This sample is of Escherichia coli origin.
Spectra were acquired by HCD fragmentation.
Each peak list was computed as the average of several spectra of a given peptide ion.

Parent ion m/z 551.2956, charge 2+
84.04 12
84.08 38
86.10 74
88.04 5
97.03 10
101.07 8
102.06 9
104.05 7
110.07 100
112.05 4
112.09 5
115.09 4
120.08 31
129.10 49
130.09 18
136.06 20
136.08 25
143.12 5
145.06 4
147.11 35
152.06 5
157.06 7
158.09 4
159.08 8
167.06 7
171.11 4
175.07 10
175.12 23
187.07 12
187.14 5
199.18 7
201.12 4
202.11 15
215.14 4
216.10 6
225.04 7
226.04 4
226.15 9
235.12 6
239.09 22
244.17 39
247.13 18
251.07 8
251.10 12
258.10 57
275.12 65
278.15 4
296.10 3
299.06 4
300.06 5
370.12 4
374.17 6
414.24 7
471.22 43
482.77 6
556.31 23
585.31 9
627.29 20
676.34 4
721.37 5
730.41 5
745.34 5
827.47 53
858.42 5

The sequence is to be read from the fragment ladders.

The precursor sits at m/z 551.2956 with charge 2+, so the neutral mass is 1100.577 Da.

From the C-terminus, the y series, with water plus one proton (19.018) as its origin:
y1 147.11: +128.09 = K
y2 244.17: +97.06 = P
y ion 730.41: +486.24 = a stretch of undetermined residues
y ion 827.47: +97.06 = P
End of the y ladder to MH+: 274.11 = maybe H + H

Here is the b series, read from the N-terminus and starting from a proton (1.007):
b2 275.12: +274.11 = maybe H + H
b ion 745.34: +470.22 = a stretch of undetermined residues
b ion 858.42: +113.08 = L/I
How far from the last b ion to MH+ minus water? 225.15 = possibly K + P

Joining the ladders at b 745.34 and y 730.41: 373.16 = a stretch of undetermined residues

Reading, N- to C-terminus: <274.11>P<373.16>LPK (unresolved stretches are given as masses). L stands for leucine or isoleucine, which have the same mass.

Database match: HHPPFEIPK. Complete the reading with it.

274.11 Da is HH, whose residues add up to 274.118.
373.16 Da is PFE, whose residues add up to 373.164.
Peptide mass: 1100.577 Da (calculated).

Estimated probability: 0.99
Fragment annotation:
* 84.04 = Imm-E-H2O
* 84.08 = Imm-K-NH3
* 86.10 = Imm-L/I
* 102.06 = Imm-E
* 110.07 = Imm-H
* 120.08 = Imm-F
* 129.10 = y1-H2O
* 130.09 = y1-NH3
* 147.11 = y1
* 226.15 = y2-H2O
* 235.12 = b4++
* 244.17 = y2
* 247.13 = a2
* 275.12 = b2
* 374.17 = internal PFE
* 414.24 = y7++
* 471.22 = internal PPFE
* 482.77 = y8++
* 730.41 = y6
* 745.34 = b6
* 827.47 = y7
* 858.42 = b7